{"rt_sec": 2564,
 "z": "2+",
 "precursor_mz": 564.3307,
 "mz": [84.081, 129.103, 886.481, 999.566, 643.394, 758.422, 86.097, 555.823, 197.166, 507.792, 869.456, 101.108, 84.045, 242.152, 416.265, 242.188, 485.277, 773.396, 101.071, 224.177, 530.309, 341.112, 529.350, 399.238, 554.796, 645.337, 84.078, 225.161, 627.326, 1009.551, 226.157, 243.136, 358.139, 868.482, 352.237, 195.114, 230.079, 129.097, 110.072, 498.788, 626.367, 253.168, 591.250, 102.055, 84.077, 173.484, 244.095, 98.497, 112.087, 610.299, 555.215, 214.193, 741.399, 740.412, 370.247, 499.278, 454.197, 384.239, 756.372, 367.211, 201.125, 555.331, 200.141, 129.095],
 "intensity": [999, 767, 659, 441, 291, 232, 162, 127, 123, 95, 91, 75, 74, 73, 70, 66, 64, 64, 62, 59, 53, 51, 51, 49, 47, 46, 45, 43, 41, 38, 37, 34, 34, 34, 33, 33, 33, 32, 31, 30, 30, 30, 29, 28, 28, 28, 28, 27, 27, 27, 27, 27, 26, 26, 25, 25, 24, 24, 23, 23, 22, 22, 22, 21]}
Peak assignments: 416.265 [y3 +RQL] | 529.350 [y4 +L] | 643.394 [y5 +N] | 758.422 [y6 +D] | 886.481 [y7 +Q] | 999.566 [y8 +L] | 242.188 [b2 +KL] | 370.247 [b3 +Q] | 485.277 [b4 +D] | 498.788 [b8^2] | 242.152 [y2-H2O] | 243.136 [y2-NH3] | 399.238 [y3-NH3] | 626.367 [y5-NH3] | 740.412 [y6-H2O] | 741.399 [y6-NH3] | 869.456 [y7-NH3] | 224.177 [b2-H2O] | 225.161 [b2-NH3] | 352.237 [b3-H2O] | 101.108 [a1] | 214.193 [a2] | 555.331 [precursor-H2O^2] | 555.823 [precursor-NH3^2] | 230.079 [int DN] | 244.095 [int QD] | 358.139 [int QDN] | 384.239 [int NLR] | 84.045 [Q-NH3 immonium] | 84.081 [K-NH3 immonium] | 86.097 [L/I immonium] | 101.071 [Q immonium] | 112.087 [R-NH3 immonium]
Peptide candidates:
1. KLQDNLRQL (confident, 99%)
Theoretical neutral mass: 1126.6459 Da
Explained intensity: 68%
Bond coverage: 7 of 8
Protein: Mediator of RNA polymerase II transcription subunit 30 (MED30, Q96HR3)
Position in protein: 77-85
Neutral mass: 1126.647 Da
Residues whose order the peaks leave open: R7-Q8

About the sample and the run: The sample was sourced from Homo sapiens. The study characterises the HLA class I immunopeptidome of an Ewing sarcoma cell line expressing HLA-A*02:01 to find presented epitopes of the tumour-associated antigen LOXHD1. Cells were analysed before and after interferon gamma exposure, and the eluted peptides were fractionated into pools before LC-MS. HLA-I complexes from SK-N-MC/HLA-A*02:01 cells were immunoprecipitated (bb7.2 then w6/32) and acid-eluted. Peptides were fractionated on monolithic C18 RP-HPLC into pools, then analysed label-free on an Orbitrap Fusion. Experimental condition: run type: fraction series; strain: SK-N-MC expressing HLA-A*02:01; material: cells; health: Ewing sarcoma; treatment: interferon gamma; dose: 100 IU/mL; time: 24 h; extract: HLA class I peptides (bb7.2 immunoprecipitation); fraction: 6. Digestion: none; peptides measured without protease treatment. Which instrument and fragmentation? Orbitrap Fusion and HCD.